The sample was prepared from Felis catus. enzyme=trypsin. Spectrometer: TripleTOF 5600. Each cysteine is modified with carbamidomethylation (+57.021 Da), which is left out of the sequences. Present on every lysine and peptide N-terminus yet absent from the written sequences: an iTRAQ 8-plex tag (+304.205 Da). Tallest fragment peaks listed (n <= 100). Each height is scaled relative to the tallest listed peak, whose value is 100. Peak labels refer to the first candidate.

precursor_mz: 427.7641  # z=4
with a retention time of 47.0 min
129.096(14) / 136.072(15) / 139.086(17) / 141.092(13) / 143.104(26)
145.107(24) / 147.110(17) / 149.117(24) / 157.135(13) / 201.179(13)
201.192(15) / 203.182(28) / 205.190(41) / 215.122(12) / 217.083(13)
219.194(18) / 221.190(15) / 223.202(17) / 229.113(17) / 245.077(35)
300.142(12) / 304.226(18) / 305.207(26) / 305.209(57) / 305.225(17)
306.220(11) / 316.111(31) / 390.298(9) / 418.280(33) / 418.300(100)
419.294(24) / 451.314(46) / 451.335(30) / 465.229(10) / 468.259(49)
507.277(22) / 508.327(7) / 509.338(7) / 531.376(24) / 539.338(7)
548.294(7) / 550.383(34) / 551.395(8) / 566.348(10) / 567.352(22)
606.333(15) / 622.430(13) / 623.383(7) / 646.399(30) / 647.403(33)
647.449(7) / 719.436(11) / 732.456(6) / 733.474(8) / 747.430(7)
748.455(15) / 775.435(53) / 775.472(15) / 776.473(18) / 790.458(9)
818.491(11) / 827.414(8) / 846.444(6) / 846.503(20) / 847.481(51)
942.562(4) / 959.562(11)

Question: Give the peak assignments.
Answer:
y1 +K: 451.314
y2 +V: 550.383
b1 +L: 418.300
b2 +L: 531.376
b3 +D: 646.399
b4 +E: 775.435
b6 +AI: 959.562
y4-NH3: 732.456
a1: 390.298
int(DEA): 316.111
cleaved tag: 305.209

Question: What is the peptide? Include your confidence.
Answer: {"LLDEAIQAVK": "99%"}

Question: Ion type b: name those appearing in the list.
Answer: b1, b2, b3, b4 and b6.

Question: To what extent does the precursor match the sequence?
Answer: Against the calculated m/z of 427.7671, the error is -7.0 ppm.